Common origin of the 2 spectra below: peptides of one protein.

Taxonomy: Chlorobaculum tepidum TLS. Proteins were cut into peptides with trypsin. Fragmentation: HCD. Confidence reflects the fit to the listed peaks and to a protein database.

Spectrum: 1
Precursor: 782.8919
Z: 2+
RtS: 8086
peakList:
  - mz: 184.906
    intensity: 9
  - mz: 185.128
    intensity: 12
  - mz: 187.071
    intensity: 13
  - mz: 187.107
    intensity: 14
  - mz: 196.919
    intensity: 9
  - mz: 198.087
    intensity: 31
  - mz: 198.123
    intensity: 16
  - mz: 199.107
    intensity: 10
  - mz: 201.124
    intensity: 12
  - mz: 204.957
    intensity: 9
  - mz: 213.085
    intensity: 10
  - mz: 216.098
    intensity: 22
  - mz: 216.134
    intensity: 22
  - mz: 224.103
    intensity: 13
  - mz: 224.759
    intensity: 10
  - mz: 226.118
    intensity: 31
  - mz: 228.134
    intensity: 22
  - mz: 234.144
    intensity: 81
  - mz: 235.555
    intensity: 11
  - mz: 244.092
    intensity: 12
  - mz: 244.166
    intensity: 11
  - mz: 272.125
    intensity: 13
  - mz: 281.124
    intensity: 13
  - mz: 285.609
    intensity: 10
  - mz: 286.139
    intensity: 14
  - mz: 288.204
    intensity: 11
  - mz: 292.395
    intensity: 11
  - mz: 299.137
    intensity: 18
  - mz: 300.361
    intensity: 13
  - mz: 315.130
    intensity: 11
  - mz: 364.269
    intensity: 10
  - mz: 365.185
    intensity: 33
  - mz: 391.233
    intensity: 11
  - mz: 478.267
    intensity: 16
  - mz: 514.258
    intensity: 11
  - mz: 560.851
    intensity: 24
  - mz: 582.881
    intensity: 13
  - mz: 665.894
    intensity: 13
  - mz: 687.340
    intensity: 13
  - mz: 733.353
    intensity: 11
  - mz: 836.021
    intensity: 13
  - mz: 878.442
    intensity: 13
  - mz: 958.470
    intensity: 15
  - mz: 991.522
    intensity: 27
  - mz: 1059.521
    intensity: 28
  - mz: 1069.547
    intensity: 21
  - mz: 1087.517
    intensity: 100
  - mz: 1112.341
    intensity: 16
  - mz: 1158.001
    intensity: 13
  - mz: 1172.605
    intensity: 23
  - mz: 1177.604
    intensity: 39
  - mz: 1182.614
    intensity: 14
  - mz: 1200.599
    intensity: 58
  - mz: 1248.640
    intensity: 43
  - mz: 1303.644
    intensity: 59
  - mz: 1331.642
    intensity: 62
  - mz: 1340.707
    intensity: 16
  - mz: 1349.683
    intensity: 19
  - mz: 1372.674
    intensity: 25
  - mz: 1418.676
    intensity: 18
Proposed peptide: GSATAWLRDELMSK
Estimated probability: 99%
Peaks accounted for:
  198.087 b3-H2O
  216.098 b3
  216.134 y2-H2O
  234.144 y2
  299.137 b4-H2O
  365.185 y3
  478.267 y4
  514.258 int(LRDE)
  687.340 b7
  878.442 y7
  958.470 b9
  991.522 y8
  1059.521 a10
  1087.517 b10
  1172.605 a11
  1177.604 y9
  1200.599 b11
  1248.640 y10
  1303.644 a12
  1331.642 b12
  1349.683 y11
  1418.676 b13

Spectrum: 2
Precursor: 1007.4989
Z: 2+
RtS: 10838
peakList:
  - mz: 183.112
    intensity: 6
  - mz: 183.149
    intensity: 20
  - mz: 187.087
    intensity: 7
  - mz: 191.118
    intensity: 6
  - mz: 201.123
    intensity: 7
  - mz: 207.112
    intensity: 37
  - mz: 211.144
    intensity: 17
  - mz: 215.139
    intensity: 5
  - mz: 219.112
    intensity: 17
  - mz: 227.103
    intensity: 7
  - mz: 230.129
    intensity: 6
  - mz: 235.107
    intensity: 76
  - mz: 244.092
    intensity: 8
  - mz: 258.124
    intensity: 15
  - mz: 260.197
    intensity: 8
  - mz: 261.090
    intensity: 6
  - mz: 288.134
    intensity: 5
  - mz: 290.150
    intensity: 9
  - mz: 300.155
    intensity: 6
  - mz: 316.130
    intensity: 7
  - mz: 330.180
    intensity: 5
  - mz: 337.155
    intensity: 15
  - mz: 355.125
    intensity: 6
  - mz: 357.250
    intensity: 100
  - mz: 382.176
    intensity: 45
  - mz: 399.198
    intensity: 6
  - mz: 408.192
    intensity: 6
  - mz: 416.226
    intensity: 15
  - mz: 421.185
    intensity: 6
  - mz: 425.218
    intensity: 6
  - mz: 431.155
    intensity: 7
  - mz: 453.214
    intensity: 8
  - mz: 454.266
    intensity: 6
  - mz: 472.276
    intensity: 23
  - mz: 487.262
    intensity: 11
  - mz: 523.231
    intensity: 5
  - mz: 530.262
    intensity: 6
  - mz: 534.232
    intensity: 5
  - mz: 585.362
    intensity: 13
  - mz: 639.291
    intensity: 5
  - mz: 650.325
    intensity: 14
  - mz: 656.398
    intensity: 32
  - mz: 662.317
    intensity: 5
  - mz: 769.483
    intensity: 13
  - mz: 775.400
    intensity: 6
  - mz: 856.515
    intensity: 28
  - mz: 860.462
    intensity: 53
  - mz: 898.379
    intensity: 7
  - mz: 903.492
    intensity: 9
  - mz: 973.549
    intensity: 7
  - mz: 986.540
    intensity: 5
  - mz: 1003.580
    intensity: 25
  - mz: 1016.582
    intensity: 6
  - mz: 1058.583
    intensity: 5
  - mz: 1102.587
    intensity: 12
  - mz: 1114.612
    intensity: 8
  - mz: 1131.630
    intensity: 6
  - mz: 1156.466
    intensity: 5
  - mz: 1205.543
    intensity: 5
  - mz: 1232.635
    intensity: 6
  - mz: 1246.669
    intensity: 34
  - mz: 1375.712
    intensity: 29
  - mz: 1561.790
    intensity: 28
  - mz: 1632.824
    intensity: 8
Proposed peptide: YAFAWEDQFSLALDPLK
Estimated probability: 99%
Peaks accounted for:
  183.112 int(SL-H2O)
  183.149 int(PL-CO)
  191.118 int(AF-CO)
  201.123 int(SL)
  207.112 a2
  211.144 int(PL)
  219.112 int(AF)
  230.129 int(AW-CO)
  235.107 b2
  244.092 int(DQ)
  258.124 int(AW)
  260.197 y2
  288.134 int(WE-CO)
  290.150 int(AFA)
  300.155 int(ALD)
  316.130 int(WE)
  357.250 y3
  382.176 b3
  425.218 a4
  431.155 int(WED)
  453.214 b4
  454.266 y4-H2O
  472.276 y4
  534.232 int(FAWE)
  585.362 y5
  639.291 b5
  656.398 y6
  769.483 y7
  856.515 y8
  1003.580 y9
  1114.612 y10-NH3
  1131.630 y10
  1246.669 y11
  1375.712 y12
  1561.790 y13
  1632.824 y14

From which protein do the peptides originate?
Phosphomethylpyrimidine synthase (thiC, Q8KCH9).

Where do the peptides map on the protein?
GSATAWLRDELMSK (481-494), YAFAWEDQFSLALDPLK (497-513).

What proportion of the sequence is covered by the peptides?
Coverage: 31 of 556 residues, 6%.